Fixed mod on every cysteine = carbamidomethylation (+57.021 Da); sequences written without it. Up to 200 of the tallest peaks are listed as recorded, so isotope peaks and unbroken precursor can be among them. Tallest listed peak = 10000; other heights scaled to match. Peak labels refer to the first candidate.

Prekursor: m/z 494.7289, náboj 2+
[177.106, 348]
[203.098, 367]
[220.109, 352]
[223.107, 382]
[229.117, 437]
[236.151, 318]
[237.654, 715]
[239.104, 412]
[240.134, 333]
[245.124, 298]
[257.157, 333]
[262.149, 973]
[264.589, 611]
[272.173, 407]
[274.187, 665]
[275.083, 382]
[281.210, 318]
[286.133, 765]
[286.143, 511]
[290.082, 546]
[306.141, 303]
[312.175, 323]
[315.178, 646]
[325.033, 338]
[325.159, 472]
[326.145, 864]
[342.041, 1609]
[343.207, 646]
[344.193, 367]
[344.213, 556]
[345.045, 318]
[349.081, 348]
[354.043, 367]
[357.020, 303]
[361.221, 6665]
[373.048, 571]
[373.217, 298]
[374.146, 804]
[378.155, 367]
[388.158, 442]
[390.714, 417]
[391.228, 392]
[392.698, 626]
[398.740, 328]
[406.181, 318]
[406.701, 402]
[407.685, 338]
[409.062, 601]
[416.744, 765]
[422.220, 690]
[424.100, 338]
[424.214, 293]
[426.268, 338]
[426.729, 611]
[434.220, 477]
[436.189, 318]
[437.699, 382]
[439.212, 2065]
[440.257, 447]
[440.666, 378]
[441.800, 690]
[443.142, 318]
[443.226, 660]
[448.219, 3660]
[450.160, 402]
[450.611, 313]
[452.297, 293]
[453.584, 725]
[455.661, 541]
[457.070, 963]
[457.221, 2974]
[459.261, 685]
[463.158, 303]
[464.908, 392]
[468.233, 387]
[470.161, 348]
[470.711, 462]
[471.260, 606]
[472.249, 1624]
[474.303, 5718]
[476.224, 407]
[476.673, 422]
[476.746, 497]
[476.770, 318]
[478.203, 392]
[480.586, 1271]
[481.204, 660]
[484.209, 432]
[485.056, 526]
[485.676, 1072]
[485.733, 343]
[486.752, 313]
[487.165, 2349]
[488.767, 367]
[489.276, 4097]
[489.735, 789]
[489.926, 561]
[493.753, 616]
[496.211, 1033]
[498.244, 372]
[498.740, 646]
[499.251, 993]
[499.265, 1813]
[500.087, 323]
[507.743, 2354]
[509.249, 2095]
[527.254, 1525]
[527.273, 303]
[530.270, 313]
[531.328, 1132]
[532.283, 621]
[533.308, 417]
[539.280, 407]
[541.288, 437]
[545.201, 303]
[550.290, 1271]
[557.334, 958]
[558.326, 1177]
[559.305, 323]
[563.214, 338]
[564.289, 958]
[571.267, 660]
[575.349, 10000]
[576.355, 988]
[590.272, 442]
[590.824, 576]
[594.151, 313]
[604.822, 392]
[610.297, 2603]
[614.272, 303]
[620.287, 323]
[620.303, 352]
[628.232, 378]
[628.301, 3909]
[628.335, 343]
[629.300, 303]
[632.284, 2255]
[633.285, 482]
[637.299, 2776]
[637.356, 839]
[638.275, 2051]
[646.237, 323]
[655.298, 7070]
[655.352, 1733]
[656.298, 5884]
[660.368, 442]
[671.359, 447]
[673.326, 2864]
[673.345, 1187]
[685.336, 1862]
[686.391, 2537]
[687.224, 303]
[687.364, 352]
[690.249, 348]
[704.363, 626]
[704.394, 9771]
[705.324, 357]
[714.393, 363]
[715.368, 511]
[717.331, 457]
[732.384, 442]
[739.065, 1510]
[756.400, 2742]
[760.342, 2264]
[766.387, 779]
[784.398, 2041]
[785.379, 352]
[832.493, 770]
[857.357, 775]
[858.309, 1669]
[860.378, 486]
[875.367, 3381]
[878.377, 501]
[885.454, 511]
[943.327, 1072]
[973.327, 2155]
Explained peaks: 272.17: y2 +PR, 343.21: y3 +A, 472.25: y4 +E, 632.28: y5 +C, 760.34: y7 +GA, 875.37: y8 +D, 229.12: b2 +ID, 286.14: b3 +G, 614.27: y5-H2O, 857.36: y8-H2O, 628.23: b6-H2O, 485.73: precursor-H2O 2+, 633.29: y5 isotope
Proposed sequence: IDGACEAPR
Match confidence: 90%
Share of listed intensity explained: 8%
Cleavages seen: 7 of 8
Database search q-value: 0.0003
Protein: Protein-methionine-sulfoxide reductase catalytic subunit MsrP (msrP, Q9A4T2)
Location: 97-105
Observed mass: 987.443 Da
Order not fixed by the main ion series: P8-R9

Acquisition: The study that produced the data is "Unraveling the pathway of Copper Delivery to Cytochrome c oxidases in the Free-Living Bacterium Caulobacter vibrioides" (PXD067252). The biological source of the sample is Caulobacter vibrioides NA1000. Experimental condition: strain: NA1000; material: whole cells. enzyme=trypsin. Note that the instrument was timsTOF Pro.